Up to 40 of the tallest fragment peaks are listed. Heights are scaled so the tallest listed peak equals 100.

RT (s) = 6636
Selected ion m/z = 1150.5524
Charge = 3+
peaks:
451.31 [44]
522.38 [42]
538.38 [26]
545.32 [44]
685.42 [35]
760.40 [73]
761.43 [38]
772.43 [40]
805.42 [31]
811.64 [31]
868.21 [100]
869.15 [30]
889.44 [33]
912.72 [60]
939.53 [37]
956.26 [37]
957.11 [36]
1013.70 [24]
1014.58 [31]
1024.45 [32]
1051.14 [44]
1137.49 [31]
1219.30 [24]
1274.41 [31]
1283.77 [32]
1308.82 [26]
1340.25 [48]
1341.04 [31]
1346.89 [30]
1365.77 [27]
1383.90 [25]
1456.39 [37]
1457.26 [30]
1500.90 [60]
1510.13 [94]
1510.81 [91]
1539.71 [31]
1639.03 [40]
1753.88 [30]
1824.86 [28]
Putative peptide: (tmtpro)-GEGQEPAFSFLATLASSSSEEMESQLQER, probability 0.90
Elemental formula: C140[13C]7H230N36[15N]2O55S; Mass error: +2.6 ppm; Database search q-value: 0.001; Neutral mass: 3448.635 Da; Order not fixed by the main ion series: G1-E5, A7-A15, S19-M22, S24-Q25, Q27-R29
Peak assignments: 545.32 is y(4) | 760.40 is y(6) | 761.43 is y(6)+i | 805.42 is b(5) | 868.21 is b(14)-H2O²⁺ | 889.44 is y(7) | 912.72 is b(15)²⁺ | 956.26 is b(16)²⁺ or y(17)²⁺ | 1274.41 is y(23)²⁺ | 1365.77 is y(11) | 1500.90 is b(26)-H2O²⁺ | 1510.13 is b(26)²⁺ | 1539.71 is y(13)

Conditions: The sample was prepared from Homo sapiens. Conditions of this sample: material: retina (macular punch inferior to fovea); mixed in multiplex: post-mortem interval 12 h and 18 h, 7 donors; fraction: high pH fraction 25% acetonitrile. Digestion of the proteins employed trypsin. Fragmentation: CID; instrument: Orbitrap Eclipse. The fragment scans are low resolution (about ±0.5 m/z).